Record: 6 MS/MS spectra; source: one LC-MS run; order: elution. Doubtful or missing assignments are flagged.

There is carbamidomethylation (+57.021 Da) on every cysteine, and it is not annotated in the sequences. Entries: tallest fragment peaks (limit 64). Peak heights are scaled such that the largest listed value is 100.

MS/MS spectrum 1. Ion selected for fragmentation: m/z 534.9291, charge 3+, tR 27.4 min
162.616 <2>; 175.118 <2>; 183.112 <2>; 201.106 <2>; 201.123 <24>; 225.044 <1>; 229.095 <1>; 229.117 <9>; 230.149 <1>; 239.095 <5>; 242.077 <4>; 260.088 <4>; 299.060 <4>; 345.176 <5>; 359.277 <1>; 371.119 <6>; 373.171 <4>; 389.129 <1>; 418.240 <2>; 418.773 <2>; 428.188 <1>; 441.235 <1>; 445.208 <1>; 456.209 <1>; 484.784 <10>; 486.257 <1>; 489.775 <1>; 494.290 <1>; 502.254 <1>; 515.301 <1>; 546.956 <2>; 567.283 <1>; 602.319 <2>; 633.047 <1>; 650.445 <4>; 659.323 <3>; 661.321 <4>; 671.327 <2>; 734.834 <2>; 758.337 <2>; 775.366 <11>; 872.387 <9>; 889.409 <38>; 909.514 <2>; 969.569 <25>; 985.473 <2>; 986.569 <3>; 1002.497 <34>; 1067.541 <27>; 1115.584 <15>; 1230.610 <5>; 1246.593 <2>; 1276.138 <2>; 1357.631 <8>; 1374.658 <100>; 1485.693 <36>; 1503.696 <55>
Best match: VEGSDLLNNNERDK
ID confidence: near certain, 99%
Protein: Sodium/potassium-transporting ATPase subunit beta (atp1b3b, A0A6P6LAQ7); Order not shown by the fragments: N10-E11, D13-K14
Peaks accounted for: 418.240 is y3+, 661.321 is y5+, 775.366 is y6+, 889.409 is y7+, 445.208 is y7++, 1002.497 is y8+, 1115.584 is y9+, 1230.610 is y10+, 659.323 is y11++, 1374.658 is y12+, 1503.696 is y13+, 229.117 is b2+, 373.171 is b4+, 671.327 is b12++, 758.337 is y6-NH3+, 872.387 is y7-NH3+, 985.473 is y8-NH3+, 1357.631 is y12-NH3+, 1485.693 is y13-H2O+, 201.123 is a2+, 345.176 is a4+, 242.077 is internal GSD-H2O, 260.088 is internal GSD, 389.129 is internal EGSD

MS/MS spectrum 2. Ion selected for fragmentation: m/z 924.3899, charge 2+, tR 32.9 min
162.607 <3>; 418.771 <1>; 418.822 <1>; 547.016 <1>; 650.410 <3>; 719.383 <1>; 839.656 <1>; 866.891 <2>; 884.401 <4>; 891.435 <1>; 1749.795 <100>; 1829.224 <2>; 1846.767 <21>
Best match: MS(ph)ETQGSRGDIYNPGR
ID confidence: long shot, 25%
Also possible: MSETQGS(ph)RGDIYNPGR [long shot, 20%]; MSET(ph)QGSRGDIYNPGR [long shot, 15%]; something unlisted [toss-up, 40%]
These differ only in where the modification sits.
Peaks accounted for under the best match: 719.383 is y6+, 891.435 is y8+

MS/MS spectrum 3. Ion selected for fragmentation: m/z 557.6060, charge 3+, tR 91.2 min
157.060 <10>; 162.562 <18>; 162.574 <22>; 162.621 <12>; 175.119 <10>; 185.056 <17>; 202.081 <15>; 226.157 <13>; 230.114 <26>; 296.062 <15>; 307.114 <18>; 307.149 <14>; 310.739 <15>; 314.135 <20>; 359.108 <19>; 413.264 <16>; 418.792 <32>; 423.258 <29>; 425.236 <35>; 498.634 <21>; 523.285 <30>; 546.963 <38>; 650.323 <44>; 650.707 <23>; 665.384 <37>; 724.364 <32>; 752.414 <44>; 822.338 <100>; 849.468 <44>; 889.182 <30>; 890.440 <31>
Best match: SNS(ph)PKLDPSELYLK
ID confidence: very likely, 85%
Also possible: something unlisted [long shot, 15%]
Protein: Membrane-associated guanylate kinase, WW and PDZ domain-containing protein 3 (magi3a, A0A6P6MSQ1); Order not shown by the fragments: S1-N2, S3-D7, E10-L11, Y12-K14
Peaks accounted for: 423.258 is y3+, 665.384 is y5+, 752.414 is y6+, 849.468 is y7+, 425.236 is y7++, 202.081 is b2+, 822.338 is b7+, 185.056 is b2-NH3+, 724.364 is b7-H3PO4+, 314.135 is internal PSE

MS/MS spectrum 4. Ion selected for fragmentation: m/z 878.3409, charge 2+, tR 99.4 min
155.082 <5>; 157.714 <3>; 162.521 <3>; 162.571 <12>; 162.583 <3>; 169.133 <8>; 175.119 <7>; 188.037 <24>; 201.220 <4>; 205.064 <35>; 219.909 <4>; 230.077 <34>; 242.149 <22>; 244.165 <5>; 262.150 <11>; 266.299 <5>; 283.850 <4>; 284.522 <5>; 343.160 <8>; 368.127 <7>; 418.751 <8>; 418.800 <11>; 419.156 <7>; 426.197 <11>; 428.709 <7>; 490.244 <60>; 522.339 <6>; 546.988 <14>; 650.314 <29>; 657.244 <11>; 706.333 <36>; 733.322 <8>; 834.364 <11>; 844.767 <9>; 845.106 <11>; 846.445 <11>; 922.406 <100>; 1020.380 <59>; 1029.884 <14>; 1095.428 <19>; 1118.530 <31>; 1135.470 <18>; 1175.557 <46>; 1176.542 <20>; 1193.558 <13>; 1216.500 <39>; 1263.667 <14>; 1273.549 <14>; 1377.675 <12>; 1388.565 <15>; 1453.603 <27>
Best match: GM(ox)YDGPVSEFS(ph)PMSR
ID confidence: near certain, 99%
Order not shown by the fragments: G1-M2, P6-V7, S8-F10, P12-M13
Peaks accounted for: 175.119 is y1+, 262.150 is y2+, 490.244 is y4+, 657.244 is y5+, 1020.380 is y8+, 1216.500 is y10+, 1273.549 is y11+, 1388.565 is y12+, 205.064 is b2+, 368.127 is b3+, 706.333 is y6-H3PO4+, 922.406 is y8-H3PO4+, 1118.530 is y10-H3PO4+, 1175.557 is y11-H3PO4+, 419.156 is b4-CH4SO+, 155.082 is internal GP

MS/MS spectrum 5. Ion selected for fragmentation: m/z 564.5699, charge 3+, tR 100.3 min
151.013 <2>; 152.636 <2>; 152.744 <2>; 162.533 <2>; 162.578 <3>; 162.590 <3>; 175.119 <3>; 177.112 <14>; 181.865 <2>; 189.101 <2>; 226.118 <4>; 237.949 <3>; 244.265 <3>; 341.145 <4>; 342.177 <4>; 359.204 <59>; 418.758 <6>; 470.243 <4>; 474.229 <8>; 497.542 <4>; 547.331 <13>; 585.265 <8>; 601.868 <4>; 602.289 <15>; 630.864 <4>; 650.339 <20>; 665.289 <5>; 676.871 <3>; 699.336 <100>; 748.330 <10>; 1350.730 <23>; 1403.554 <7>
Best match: GLS(ph)FDYTEPQDPSR
ID confidence: toss-up, 60%
Also possible: GLSFDYT(ph)EPQDPSR [long shot, 25%]; something unlisted [long shot, 15%]
These differ only in where the modification sits.
Peaks accounted for under the best match: 175.119 is y1+, 359.204 is y3+, 474.229 is y4+, 602.289 is y5+, 699.336 is y6+, 342.177 is y3-NH3+, 585.265 is y5-NH3+, 665.289 is b6-H3PO4+, 226.118 is internal PQ, 341.145 is internal PQD

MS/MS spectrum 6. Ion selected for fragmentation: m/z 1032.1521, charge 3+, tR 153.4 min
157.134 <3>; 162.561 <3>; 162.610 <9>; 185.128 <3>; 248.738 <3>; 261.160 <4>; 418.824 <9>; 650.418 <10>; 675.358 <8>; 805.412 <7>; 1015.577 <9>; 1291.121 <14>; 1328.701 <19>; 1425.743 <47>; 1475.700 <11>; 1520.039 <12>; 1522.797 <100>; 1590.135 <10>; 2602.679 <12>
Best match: ALSYDDNLERPMS(ph)PPPTDINISNLWR
ID confidence: long shot, 30%
Also possible: ALS(ph)YDDNLERPMSPPPTDINISNLWR [long shot, 25%]; something unlisted [toss-up, 45%]
These differ only in where the modification sits.
Peaks accounted for under the best match: 675.358 is y5+, 1015.577 is y8+, 1328.701 is y11+, 1425.743 is y12+, 1522.797 is y13+, 185.128 is b2+, 157.134 is a2+

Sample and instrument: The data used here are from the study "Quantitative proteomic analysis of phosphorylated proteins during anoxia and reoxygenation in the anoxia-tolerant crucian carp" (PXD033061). The material is from Carassius carassius. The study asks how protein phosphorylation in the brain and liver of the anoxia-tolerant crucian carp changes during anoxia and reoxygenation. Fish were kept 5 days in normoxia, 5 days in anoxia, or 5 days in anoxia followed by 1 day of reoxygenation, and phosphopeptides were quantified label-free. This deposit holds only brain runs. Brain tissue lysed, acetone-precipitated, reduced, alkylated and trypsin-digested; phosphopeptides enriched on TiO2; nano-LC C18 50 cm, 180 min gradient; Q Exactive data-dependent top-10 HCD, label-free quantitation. Sample details: material: brain; extract: phosphopeptides (TiO2 enrichment). The proteins had been digested by trypsin. The instrument used was Q Exactive.